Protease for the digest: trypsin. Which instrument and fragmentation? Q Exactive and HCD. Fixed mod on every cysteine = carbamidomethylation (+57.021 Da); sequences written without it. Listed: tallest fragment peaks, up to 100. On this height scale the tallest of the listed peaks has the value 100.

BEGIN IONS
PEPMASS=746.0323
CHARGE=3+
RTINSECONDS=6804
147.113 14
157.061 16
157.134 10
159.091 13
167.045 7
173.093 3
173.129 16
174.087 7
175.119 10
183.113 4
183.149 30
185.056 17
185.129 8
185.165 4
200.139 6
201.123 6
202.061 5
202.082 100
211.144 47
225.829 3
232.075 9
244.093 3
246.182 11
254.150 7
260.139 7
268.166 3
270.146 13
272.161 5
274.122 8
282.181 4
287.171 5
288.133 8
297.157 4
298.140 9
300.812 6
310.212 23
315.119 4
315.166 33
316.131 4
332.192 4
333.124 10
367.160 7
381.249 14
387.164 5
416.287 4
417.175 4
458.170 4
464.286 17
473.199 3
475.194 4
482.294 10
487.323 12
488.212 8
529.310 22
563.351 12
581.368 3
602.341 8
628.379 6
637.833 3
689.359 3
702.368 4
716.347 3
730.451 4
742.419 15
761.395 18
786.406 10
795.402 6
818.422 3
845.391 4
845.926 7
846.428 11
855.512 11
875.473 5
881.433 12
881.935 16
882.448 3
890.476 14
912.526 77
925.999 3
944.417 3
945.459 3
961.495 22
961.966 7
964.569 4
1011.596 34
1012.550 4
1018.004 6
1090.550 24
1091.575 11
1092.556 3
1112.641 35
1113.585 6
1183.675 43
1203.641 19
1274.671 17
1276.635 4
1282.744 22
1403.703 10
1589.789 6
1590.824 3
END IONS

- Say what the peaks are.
  147.113 (y1 +K); 246.182 (y2 +V); 416.287 (y4 +GL); 487.323 (y5 +A); 602.341 (y6 +D); 730.451 (y7 +K); 890.476 (y8 +C); 961.495 (y9 +A); 1090.550 (y10 +E); 1203.641 (y11 +L); 1274.671 (y12 +A); 637.833 (y12^2); 1403.703 (y13 +E); 702.368 (y13^2); 1589.789 (y14 +W); 795.402 (y14^2); 845.926 (y15^2 +T); 881.433 (y16^2 +A); 1018.004 (y18^2 +LC); 202.082 (b2 +SN); 315.166 (b3 +L); 475.194 (b4 +C); 786.406 (y14-H2O^2); 185.056 (b2-NH3); 297.157 (b3-H2O); 298.140 (b3-NH3); 458.170 (b4-NH3); 174.087 (a2); 287.171 (a3); 244.093 (internal DAG); 333.124 (internal CAT); 387.164 (internal WEA); 417.175 (internal TWE); 488.212 (internal ATWE); 159.091 (W immonium); 846.428 (y15^2+i); 881.935 (y16^2+i)

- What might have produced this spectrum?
  SNLCATWEALEACKDAGLVK, probability 99%